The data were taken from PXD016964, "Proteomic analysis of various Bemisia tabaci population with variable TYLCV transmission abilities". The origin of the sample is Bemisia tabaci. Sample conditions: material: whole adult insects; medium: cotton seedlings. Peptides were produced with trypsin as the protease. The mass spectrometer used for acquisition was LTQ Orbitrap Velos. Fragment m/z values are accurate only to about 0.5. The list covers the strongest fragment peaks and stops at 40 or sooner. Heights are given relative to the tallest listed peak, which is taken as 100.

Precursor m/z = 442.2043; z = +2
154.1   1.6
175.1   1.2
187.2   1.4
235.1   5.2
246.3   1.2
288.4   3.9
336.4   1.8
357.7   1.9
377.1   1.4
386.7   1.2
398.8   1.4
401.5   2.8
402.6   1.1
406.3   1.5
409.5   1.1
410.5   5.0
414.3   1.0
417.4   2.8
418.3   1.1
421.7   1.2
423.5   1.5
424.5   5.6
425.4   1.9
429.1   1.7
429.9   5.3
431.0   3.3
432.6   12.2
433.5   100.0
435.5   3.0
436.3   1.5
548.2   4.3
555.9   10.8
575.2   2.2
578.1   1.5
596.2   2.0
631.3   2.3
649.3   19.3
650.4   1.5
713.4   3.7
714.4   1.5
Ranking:
1. SM[Oxidation]TMEIR (confidence 99%)
Calculated monoisotopic mass: 882.3939 Da
Error: +0.1 ppm
Intensity explained: 62%
Backbone bonds with an ion: 4 of 6
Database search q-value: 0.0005
Precursor neutral mass: 882.394 Da
Residues the ladder does not order: S1-M2, I6-R7
Labelled peaks:
| m/z | ion |
|---|---|
| 288.4 | y2+ |
| 417.4 | y3+ |
| 548.2 | y4+ |
| 649.3 | y5+ |
| 235.1 | b2+ |
| 631.3 | y5-H2O+ |
| 433.5 | parent-H2O++ |
| 418.3 | y3+ 13C |
| 650.4 | y5+ 13C |